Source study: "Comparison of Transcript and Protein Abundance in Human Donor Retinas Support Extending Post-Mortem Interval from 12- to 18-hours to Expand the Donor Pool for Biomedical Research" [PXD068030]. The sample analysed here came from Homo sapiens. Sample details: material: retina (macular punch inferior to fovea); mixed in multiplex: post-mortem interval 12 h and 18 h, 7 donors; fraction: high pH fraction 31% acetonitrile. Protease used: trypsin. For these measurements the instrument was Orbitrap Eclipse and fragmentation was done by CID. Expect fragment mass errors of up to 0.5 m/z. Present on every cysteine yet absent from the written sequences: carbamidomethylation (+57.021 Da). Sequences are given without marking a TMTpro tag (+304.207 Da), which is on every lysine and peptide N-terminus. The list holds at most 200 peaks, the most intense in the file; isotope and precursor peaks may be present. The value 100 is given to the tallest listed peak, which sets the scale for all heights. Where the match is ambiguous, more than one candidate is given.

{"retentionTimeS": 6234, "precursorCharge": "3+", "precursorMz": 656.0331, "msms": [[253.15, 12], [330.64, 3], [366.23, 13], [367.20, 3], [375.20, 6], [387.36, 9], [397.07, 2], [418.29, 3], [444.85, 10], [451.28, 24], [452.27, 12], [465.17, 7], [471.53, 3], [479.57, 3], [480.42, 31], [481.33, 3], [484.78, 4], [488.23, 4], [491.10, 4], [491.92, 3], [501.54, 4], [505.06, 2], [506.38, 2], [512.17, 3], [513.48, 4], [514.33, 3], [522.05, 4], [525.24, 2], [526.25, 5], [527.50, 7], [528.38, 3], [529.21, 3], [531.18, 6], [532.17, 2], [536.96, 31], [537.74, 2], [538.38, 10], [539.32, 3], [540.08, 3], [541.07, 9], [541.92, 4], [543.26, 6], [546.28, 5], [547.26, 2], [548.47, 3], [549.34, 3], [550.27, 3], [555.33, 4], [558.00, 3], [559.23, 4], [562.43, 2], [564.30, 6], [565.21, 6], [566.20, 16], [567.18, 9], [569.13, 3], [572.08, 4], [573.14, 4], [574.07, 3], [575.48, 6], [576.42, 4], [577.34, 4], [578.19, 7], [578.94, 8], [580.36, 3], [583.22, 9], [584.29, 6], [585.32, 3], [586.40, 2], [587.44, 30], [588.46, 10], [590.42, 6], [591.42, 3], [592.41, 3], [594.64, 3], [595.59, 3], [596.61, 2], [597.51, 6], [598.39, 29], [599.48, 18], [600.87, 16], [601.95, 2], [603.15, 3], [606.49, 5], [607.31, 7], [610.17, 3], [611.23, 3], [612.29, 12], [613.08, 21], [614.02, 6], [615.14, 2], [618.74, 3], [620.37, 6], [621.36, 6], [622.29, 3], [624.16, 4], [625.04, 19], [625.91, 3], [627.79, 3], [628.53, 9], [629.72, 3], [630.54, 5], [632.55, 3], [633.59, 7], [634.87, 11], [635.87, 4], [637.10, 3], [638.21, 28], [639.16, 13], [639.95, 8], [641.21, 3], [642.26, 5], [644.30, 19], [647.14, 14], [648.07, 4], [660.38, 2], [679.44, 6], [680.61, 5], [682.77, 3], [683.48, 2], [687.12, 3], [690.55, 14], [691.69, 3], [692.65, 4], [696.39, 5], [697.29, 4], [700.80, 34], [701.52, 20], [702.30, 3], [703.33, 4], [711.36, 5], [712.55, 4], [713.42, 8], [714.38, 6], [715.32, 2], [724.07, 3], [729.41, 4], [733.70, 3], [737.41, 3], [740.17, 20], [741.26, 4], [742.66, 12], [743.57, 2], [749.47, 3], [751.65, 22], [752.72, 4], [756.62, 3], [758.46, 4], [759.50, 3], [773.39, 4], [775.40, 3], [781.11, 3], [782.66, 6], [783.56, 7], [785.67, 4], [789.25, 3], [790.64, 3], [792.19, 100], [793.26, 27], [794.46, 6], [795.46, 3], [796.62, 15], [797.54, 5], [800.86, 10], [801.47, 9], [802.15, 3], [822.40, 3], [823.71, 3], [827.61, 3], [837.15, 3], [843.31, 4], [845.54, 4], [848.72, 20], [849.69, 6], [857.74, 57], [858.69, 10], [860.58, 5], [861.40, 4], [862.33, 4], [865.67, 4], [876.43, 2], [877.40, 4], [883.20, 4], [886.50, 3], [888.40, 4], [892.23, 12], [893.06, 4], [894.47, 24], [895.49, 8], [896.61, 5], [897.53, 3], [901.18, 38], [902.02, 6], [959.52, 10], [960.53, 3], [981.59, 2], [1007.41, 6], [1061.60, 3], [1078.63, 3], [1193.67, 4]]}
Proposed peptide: LQNLDALTNLTVLSM(+15.99), probability 90%
Calculated monoisotopic mass: 1965.0777 Da | Precursor mass error: -0.1 ppm | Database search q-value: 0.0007 | Protein match: Protein phosphatase 1 regulatory subunit 7 (PPP1R7, Q15435) | Residues: 223-237 | Observed mass: 1965.077 Da | Peptide ends: one end was not made by the enzyme | Order not fixed by the main ion series: none
Assigned peaks:
253.15	y2
366.23	y3
367.20	y3 M+1
418.29	b1
465.17	y4
480.42	b6^2
536.96	b7^2
546.28	b2
566.20	y5
587.44	b8^2
644.30	b9^2
660.38	b3
700.80	b10^2
751.65	b11^2
773.39	b4
792.19	b12-18^2
800.86	b12^2
848.72	b13-18^2
857.74	b13^2
888.40	b5
892.23	b14-18^2
894.47	y8
895.49	y8 M+1
901.18	b14^2
959.52	b6
960.53	b6 M+1